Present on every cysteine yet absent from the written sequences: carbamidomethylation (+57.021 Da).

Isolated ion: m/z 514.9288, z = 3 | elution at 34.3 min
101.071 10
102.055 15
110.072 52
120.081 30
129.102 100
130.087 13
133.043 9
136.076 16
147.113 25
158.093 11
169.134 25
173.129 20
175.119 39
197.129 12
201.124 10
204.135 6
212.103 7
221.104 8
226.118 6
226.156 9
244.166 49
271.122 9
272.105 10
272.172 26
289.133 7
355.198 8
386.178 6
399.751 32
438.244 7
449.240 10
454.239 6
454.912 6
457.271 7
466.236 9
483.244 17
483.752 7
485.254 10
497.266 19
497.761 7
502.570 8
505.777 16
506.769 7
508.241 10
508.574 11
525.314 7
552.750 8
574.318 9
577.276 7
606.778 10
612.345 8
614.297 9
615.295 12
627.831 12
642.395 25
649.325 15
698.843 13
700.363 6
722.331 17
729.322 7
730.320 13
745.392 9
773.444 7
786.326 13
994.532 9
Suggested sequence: CKPVEGM(+15.99)LSHQLK (0.99)
Elemental formula: C65H111N19O20S2; Calculated mass: 1541.7694 Da; Bonds covered: 6 of 12; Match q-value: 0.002; From protein: Peptidase M24 domain-containing protein (DPMN_031729, A0A9D4M2N9); Location: 178-190; Order not fixed by the main ion series: C1-K2, P3-V4, G6-L8, H10-L12
Peak identities:
ion	m/z
immonium Q	101.071
immonium E	102.055
immonium H	110.072
y1-H2O	129.102
y1-NH3	130.087
a1	133.043
y1	147.113
b2-H2O	271.122
b2-NH3	272.105
b2	289.133
b4	485.254
y4	525.314
y5	612.345
b5	614.297
y11++	627.831
b12++	698.843
y9-CH4SO	994.532

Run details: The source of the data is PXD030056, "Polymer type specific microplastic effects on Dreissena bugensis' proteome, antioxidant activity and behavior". The biological source of the sample is Dreissena rostriformis bugensis. Experimental condition: material: digestive gland. The proteins were cleaved with trypsin. Tandem mass spectra were obtained on Q Exactive HF-X.